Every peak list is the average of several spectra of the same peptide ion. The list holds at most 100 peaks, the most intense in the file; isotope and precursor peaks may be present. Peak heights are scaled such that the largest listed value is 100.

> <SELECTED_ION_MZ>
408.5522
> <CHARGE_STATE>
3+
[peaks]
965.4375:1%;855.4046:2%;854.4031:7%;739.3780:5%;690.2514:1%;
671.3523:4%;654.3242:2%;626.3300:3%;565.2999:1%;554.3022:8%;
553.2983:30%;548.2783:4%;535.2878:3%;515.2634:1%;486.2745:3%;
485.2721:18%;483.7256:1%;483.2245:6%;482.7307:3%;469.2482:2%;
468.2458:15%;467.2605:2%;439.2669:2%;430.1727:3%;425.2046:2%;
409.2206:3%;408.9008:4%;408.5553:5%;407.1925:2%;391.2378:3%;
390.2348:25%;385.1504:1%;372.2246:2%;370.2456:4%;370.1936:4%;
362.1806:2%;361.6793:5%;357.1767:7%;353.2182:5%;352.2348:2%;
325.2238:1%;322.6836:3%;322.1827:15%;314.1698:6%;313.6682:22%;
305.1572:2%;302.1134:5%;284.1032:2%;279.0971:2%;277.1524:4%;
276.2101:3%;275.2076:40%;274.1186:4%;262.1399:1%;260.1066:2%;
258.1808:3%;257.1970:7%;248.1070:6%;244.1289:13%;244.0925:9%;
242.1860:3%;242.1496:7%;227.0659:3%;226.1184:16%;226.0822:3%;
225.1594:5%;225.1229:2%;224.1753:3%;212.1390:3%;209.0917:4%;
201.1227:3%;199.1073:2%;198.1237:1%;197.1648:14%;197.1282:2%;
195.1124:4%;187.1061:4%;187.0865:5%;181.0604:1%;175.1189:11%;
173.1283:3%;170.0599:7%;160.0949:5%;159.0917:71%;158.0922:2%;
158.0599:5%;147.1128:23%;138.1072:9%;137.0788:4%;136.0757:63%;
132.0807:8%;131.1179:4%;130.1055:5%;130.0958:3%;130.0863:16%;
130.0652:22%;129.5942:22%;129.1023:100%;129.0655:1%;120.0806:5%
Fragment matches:
y1 +K 147.1128
y2 +K 275.2076
y2^2 138.1072
y3 +D 390.2348
y4 +Y 553.2983
y4^2 277.1524
y5 +W 739.3780
y5^2 370.1936
y6 +D 854.4031
y8^2 +IQ 548.2783
b2 +KI 242.1860
b3 +Q 370.2456
b4 +D 485.2721
b5 +W 671.3523
y1-H2O 129.1023
y1-NH3 130.0863
y2-H2O 257.1970
y2-NH3 258.1808
y2-NH3^2 129.5942
y3-H2O 372.2246
y3-NH3^2 187.1061
y4-H2O 535.2878
y5-NH3^2 361.6793
y7-NH3 965.4375
y7-H2O^2 482.7307
y7-NH3^2 483.2245
b2-H2O 224.1753
b2-NH3 225.1594
b3-H2O 352.2348
b3-NH3 353.2182
b4-H2O 467.2605
b4-NH3 468.2458
b5-NH3 654.3242
precursor^3 408.5553
internal IQ 242.1496
internal QD 244.0925
internal DK 244.1289
internal DW-CO 274.1186
internal YD 279.0971
internal DW 302.1134
internal IQD 357.1767
internal YDK 407.1925
internal QDW 430.1727
imm(Y) 136.0757
imm(W) 159.0917
y2-NH3^2 M+1 130.0958
imm(Y) M+1 137.0788
imm(W) M+1 160.0949
y2 M+1 276.2101
y5-NH3^2 M+1 362.1806
y3 M+1 391.2378
b4-NH3 M+1 469.2482
y7-NH3^2 M+1 483.7256
b4 M+1 486.2745
y4 M+1 554.3022
y6 M+1 855.4046
Call: KIQDWYDKK [very high]
Mods: none
Formula: C57H86N14O16
Theoretical neutral mass: 1222.6346 Da
Protein: Keratin, type I cytoskeletal 9 (KRT9, P35527)
Organism: Homo sapiens
Stretches of unproven order: none

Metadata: Biological source: Homo sapiens. For these spectra the fragmentation method was HCD.